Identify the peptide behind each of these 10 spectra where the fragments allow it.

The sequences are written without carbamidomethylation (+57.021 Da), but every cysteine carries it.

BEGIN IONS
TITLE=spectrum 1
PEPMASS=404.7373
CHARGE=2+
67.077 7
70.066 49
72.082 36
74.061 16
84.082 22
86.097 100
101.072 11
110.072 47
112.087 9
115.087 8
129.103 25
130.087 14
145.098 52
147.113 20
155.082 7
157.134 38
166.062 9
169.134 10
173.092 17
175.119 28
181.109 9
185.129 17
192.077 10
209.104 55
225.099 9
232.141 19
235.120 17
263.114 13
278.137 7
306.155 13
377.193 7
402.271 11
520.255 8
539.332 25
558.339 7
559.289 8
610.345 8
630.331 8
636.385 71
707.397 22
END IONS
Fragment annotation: 147.113 y1 | 402.271 y4 | 539.332 y5 | 636.385 y6 | 173.092 b2 | 129.103 y1-H2O | 130.087 y1-NH3 | 155.082 b2-H2O | 74.061 a1 | 145.098 a2 | 157.134 int AL-CO | 181.109 int HA-CO | 185.129 int AL | 209.104 int HA | 235.120 int PH | 306.155 int APH | 377.193 int APHA | 70.066 Imm-P | 84.082 Imm-K-NH3 | 86.097 Imm-L/I | 110.072 Imm-H
Candidate: TAPHAALK (70%)

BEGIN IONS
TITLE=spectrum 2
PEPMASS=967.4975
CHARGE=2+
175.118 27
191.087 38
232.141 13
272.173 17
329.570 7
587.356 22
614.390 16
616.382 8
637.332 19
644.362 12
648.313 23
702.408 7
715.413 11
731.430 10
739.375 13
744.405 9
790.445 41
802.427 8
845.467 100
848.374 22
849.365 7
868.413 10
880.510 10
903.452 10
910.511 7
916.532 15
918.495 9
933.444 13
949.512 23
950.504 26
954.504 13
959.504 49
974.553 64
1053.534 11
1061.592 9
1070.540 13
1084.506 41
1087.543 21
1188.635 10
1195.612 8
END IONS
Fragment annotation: nothing assigned
Candidate: no reliable match

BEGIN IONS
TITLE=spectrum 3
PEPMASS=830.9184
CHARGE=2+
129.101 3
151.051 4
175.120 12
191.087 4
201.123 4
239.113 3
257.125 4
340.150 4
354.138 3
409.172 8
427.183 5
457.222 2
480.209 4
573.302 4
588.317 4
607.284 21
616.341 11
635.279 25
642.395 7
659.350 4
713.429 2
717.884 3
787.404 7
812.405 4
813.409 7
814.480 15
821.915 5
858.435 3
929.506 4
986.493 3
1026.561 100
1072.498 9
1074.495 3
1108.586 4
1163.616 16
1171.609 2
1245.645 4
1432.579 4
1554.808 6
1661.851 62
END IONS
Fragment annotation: nothing assigned
Candidate: unidentified

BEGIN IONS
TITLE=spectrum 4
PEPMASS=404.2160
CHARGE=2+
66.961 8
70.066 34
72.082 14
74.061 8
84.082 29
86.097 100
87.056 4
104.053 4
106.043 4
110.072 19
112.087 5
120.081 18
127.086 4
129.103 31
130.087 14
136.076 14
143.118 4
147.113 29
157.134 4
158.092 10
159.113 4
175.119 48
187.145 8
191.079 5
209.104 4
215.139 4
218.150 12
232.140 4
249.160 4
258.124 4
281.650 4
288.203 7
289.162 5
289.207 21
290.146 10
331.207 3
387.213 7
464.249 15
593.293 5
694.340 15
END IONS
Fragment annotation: 147.113 y1 | 464.249 y4 | 593.293 y5 | 694.340 y6 | 215.139 b2 | 129.103 y1-H2O | 130.087 y1-NH3 | 187.145 a2 | 70.066 Imm-P | 74.061 Imm-T | 84.082 Imm-K-NH3 | 86.097 Imm-L/I | 136.076 Imm-Y
Candidate: ITEGPYK (70%)

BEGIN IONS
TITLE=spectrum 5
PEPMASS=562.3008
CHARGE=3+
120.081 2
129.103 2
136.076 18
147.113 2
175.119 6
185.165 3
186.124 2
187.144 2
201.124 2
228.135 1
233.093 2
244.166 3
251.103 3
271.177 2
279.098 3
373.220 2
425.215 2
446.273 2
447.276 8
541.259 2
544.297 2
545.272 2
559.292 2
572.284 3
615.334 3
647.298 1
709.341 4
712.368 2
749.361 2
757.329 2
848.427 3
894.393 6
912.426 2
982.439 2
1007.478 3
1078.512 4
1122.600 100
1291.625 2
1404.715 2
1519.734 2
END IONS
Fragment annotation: nothing assigned
Candidate: unidentified

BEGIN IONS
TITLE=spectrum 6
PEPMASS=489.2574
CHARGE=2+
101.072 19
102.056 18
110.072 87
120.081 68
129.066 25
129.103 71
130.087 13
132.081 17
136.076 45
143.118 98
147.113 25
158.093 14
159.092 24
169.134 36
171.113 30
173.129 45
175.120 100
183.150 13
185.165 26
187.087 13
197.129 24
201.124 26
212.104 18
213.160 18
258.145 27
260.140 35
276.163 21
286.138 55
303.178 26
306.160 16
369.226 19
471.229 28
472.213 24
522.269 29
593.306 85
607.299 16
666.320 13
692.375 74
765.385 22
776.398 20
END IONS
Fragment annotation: 175.120 y1 | 522.269 y4 | 593.306 y5 | 692.375 y6 | 286.138 b3 | 158.093 y1-NH3 | 258.145 a3 | 102.056 Imm-E | 120.081 Imm-F
Candidate: DGLVAAFER (70%)

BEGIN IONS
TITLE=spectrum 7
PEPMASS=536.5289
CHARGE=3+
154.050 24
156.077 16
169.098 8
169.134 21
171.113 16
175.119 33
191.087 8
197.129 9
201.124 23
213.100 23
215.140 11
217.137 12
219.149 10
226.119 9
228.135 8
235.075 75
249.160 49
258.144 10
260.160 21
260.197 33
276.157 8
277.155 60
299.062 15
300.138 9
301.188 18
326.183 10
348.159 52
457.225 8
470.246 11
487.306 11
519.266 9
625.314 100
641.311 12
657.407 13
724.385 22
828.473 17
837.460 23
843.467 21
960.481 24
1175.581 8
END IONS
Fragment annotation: nothing assigned
Candidate: not identified

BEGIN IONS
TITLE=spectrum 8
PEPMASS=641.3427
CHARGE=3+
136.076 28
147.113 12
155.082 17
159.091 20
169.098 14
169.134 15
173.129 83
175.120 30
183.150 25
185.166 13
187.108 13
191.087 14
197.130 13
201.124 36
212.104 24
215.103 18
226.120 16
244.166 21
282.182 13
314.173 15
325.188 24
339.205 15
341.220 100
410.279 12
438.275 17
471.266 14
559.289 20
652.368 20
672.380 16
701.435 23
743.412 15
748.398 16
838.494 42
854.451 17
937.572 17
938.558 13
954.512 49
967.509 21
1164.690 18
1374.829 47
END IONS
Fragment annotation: 147.113 y1 | 244.166 y2 | 341.220 y3 | 559.289 y5 | 672.380 y6 | 743.412 y7 | 954.512 y9 | 155.082 b2 | 226.120 b3 | 339.205 b4 | 438.275 b5 | 652.368 b7 | 967.509 b10 | 410.279 a5 | 282.182 int PAL | 314.173 int VDV
Candidate: GPALVDVVTDPNALSMPPK selected as M+1 (90%)
Bonds covered: 12 of 18

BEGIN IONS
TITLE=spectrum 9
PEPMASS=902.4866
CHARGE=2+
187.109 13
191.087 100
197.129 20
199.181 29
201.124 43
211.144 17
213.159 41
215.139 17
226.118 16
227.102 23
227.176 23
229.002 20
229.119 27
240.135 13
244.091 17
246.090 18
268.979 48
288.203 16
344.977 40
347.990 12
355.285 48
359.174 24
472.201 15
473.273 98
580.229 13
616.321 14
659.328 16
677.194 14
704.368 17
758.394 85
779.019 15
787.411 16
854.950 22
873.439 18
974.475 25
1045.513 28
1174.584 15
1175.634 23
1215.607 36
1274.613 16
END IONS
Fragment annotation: nothing assigned
Candidate: unidentified

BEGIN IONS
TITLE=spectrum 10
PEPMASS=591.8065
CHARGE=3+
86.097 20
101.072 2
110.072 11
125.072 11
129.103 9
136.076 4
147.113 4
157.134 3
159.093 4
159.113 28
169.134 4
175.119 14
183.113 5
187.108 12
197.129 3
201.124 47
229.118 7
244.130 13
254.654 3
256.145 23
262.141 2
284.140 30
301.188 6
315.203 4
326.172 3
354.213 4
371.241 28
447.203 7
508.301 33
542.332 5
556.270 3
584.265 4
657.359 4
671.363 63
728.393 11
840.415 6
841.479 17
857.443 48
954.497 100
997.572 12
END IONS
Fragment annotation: nothing assigned
Candidate: not identified

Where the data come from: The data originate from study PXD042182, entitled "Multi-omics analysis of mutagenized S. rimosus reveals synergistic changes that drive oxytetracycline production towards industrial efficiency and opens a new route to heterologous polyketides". Species: Streptomyces rimosus subsp. rimosus. Protein digestion was performed with trypsin. Acquisition instrument: Q Exactive HF. Charge deconvolution was applied to those fragments whose charge was readable.